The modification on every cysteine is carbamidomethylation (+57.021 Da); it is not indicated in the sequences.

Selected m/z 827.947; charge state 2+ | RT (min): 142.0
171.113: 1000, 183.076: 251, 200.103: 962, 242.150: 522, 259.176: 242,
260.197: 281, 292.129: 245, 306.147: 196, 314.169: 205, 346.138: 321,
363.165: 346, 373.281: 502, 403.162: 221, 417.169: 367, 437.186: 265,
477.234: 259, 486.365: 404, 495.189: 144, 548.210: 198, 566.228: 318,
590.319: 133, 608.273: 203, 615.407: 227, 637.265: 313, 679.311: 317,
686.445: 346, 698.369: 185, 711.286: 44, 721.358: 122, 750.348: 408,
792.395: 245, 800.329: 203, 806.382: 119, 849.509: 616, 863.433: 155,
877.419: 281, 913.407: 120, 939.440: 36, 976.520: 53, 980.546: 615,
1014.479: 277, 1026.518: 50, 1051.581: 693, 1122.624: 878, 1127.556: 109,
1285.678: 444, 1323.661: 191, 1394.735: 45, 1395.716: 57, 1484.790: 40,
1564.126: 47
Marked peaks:
m/z 171.113: b2+
m/z 200.103: int AQ
m/z 242.150: b3+
m/z 260.197: y2+
m/z 292.129: int QY
m/z 306.147: int YAA
m/z 314.169: int AEI
m/z 363.165: int AQY
m/z 373.281: y3+
m/z 437.186: int YAAM
m/z 477.234: int YAEI
m/z 486.365: y4+
m/z 495.189: int MYAE
m/z 615.407: y5+
m/z 686.445: y6+
m/z 698.369: y12-H2O++
m/z 806.382: b8+
m/z 849.509: y7+
m/z 980.546: y8+
m/z 1051.581: y9+
m/z 1122.624: y10+
m/z 1285.678: y11+
m/z 1484.790: y13+
Interpretation: GIAQYAAMYAEILLK, probability 0.99
Modified residues: none; Theoretical neutral mass: 1653.8800 Da; Intensity explained: 64%; Protein match: Apolipoprotein B-100 (LOC106571178, A0A1S3M854); Species: Salmo salar; Residues whose order the peaks leave open: G1-I2, L14-K15

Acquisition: The sample comes from Salmo salar. Experimental condition: material: blood plasma. Enzymatic digestion was performed using trypsin. Instrument used: Q Exactive.